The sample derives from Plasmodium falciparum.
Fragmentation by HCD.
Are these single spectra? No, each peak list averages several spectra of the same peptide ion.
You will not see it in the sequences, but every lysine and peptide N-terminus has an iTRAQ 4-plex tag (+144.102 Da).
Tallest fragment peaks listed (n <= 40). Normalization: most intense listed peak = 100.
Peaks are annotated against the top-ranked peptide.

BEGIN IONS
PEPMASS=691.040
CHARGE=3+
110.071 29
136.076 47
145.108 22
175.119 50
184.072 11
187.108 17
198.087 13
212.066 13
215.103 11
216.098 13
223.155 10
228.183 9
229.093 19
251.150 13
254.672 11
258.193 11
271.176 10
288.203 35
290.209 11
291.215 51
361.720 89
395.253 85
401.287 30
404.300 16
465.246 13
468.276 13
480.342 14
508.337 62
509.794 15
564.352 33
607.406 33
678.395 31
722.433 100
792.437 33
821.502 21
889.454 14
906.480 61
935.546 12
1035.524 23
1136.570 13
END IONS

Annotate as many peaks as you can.
H immonium (110.071) | Y immonium (136.076) | intact tag (145.108) | y1 (175.119) | internal VD-CO (187.108) | internal NT-H2O (198.087) | internal VD (215.103) | internal NT (216.098) | internal HI-CO (223.155) | internal NN (229.093) | internal HI (251.150) | b3²⁺ (254.672) | b1 (258.193) | y2-NH3 (271.176) | y2 (288.203) | b5²⁺ (361.720) | b2 (395.253) | y3 (401.287) | internal HIVD (465.246) | b7²⁺ (468.276) | a3 (480.342) | b3 (508.337) | b8-H2O²⁺ (509.794) | y4 (564.352) | b4 (607.406) | y5 (678.395) | b5 (722.433) | y6 (792.437) | b6 (821.502) | y7-NH3 (889.454) | y7 (906.480) | b7 (935.546) | y8 (1035.524) | y9 (1136.570)

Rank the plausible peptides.
LHIVDVNTENNNYILR
Certainty: 99%

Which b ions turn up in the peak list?
b1, b2, b3, b4, b5, b6 and b7.

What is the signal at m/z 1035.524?
At m/z 1035.524 the ion is y8, which denotes the last 8 residues (ENNNYILR), charge 1+.

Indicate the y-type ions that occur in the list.
y1, y2, y3, y4, y5, y6, y7, y8 and y9.